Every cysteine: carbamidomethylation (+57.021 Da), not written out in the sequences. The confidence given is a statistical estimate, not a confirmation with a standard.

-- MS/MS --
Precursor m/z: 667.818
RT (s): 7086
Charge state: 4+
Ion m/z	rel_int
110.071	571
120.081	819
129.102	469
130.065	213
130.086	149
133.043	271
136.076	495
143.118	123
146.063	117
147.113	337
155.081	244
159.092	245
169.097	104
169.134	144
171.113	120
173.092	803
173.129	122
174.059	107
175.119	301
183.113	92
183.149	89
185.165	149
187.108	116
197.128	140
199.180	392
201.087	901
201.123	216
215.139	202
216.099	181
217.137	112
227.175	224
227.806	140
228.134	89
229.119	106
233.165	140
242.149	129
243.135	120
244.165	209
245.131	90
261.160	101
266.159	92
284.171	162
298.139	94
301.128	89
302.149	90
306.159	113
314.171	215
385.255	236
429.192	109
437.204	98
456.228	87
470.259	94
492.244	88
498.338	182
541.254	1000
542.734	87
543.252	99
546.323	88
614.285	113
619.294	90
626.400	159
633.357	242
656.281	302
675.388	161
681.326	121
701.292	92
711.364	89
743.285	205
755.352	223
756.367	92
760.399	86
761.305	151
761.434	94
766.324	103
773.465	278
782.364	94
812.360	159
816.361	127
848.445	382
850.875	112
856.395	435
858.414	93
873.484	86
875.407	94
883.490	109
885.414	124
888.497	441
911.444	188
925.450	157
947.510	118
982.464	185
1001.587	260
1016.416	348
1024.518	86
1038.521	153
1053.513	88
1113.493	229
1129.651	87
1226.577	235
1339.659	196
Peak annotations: y1 147.113; y2 284.171; y4 541.254; y5 656.281; y6 755.352; y7 856.395; b2 201.087; b3 314.171; y1-H2O 129.102; y1-NH3 130.086; y2-H2O 266.159; a2 173.092; imm H 110.071; imm C(cam) 133.043
Proposed peptides:
1) AELLMSLHDLDVSDICTVDPCHK, fairly high
Elemental formula: C112H182N30O39S3 | Calculated mass: 2667.2343 Da | Intensity explained: 30% | Backbone bonds with an ion: 8 of 22 | Protein match: Negative elongation factor B (Nelfb, Q8C4Y3) | Location: 239-261 | Taxon: Mus musculus | Precursor neutral mass: 2667.243 Da | Residues the ladder does not order: A1-E2, L4-C16, P20-C21
Probable second peptide in the scan: YHQCATIQLDFQLPIR (3+), giving y1 175.119; b2 301.128; y3 385.255; y4 498.338; y5 626.400; b6 761.305; y6 773.465; y7 888.497

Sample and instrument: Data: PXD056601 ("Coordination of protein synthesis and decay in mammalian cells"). Species of origin: Mus musculus. The protease used was trypsin. Mass spectrometer Orbitrap Exploris 480, fragmentation HCD.